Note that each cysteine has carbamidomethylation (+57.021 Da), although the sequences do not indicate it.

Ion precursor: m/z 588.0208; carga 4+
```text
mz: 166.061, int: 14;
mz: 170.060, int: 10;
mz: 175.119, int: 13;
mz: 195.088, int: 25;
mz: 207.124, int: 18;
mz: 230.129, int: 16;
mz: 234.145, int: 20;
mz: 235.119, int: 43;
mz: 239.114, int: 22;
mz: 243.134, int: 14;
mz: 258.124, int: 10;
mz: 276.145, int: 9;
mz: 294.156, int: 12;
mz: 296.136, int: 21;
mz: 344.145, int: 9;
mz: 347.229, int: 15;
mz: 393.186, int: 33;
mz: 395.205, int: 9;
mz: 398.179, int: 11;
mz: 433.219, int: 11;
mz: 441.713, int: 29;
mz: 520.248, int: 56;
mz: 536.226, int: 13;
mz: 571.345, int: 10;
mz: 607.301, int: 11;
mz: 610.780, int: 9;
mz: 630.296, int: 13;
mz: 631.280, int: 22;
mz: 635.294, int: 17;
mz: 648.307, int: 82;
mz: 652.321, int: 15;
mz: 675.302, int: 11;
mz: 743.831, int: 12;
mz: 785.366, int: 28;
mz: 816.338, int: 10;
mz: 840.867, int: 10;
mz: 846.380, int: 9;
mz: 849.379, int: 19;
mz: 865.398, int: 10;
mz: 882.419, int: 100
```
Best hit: WATHGVPNHENSHPHQSSNGR
Match probability: 99%
Not ruled out: nothing close
Elemental formula: C98H141N37O32
Monoisotopic mass: 2348.0543 Da
Matched intensity: 79%
Order taken from the database: W1-A2, T3-V6, P7-N8, N11-H13, S18-G20
Fragment matches: y1 175.119; y4 433.219; y5 520.248; y6 648.307; y7 785.366; y7^2 393.186; y8 882.419; y8^2 441.713; y11^2 610.780; y12^2 675.302; y13^2 743.831; y15^2 849.379; b2 258.124; b6 652.321; y6-H2O 630.296; y6-NH3 631.280; y8-NH3 865.398; y15-NH3^2 840.867; a2 230.129; internal HG 195.088; internal HP-CO 207.124; internal HP 235.119; internal TH 239.114; internal HGV 294.156; internal THG 296.136; internal THGV 395.205

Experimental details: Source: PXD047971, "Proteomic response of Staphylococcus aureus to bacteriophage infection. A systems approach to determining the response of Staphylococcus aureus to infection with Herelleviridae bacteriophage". The biological source of the sample is Staphylococcus aureus. The sample: strain: SA191REV (sequence type 239); material: cells; medium: LB. Proteolysis was carried out with trypsin. Which instrument? Q Exactive HF.